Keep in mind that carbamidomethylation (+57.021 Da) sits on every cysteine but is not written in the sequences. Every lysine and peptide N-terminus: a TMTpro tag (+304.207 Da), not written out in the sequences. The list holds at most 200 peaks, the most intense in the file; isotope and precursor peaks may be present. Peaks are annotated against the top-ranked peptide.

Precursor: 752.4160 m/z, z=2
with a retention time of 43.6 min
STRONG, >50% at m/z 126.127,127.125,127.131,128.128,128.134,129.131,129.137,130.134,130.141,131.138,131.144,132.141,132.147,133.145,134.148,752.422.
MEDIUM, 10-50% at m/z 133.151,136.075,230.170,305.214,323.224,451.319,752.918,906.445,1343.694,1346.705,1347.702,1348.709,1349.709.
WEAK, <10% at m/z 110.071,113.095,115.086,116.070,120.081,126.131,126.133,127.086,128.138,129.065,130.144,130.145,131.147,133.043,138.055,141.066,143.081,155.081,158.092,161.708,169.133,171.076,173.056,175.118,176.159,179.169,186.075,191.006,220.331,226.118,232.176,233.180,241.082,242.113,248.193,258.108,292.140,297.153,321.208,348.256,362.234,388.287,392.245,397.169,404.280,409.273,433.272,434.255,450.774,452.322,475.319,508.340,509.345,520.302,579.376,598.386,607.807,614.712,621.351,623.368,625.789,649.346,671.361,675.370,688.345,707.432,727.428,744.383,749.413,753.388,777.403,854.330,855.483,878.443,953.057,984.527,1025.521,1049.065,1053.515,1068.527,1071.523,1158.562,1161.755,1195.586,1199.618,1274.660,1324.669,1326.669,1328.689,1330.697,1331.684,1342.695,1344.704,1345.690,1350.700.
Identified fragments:
| m/z | ion |
|---|---|
| 120.081 | imm F |
| 126.127 | tag reporter |
| 126.131 | tag reporter |
| 126.133 | tag reporter |
| 127.125 | tag reporter |
| 127.131 | tag reporter |
| 128.128 | tag reporter |
| 128.134 | tag reporter |
| 128.138 | tag reporter |
| 129.131 | tag reporter |
| 129.137 | tag reporter |
| 130.134 | tag reporter |
| 130.141 | tag reporter |
| 130.144 | tag reporter |
| 130.145 | tag reporter |
| 131.138 | tag reporter |
| 131.144 | tag reporter |
| 131.147 | tag reporter |
| 132.141 | tag reporter |
| 132.147 | tag reporter |
| 133.145 | tag reporter |
| 133.151 | tag reporter |
| 134.148 | tag reporter |
| 305.214 | cleaved tag |
| 392.245 | b1+ |
| 451.319 | y1+ |
| 452.322 | y1+ 13C |
| 520.302 | b2+ |
| 598.386 | y2+ |
| 621.351 | a3+ |
| 649.346 | b3+ |
| 727.428 | y3+ |
| 749.413 | a4+ |
| 777.403 | b4+ |
| 855.483 | y4+ |
| 906.445 | b5+ |
| 984.527 | y5+ |
| 1025.521 | a6+ |
| 1053.515 | b6+ |
Sequences that fit:
* SQEQEFK	secure
PTMs: only the fixed ones | Calculated monoisotopic mass: 1502.8226 Da | Explained intensity: 76% | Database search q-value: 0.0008 | Protein's organism: Homo sapiens | Precursor neutral mass: 1502.817 Da

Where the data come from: organism=Homo sapiens. Enzyme: trypsin. Instrument and fragmentation method: Orbitrap Exploris 480, HCD.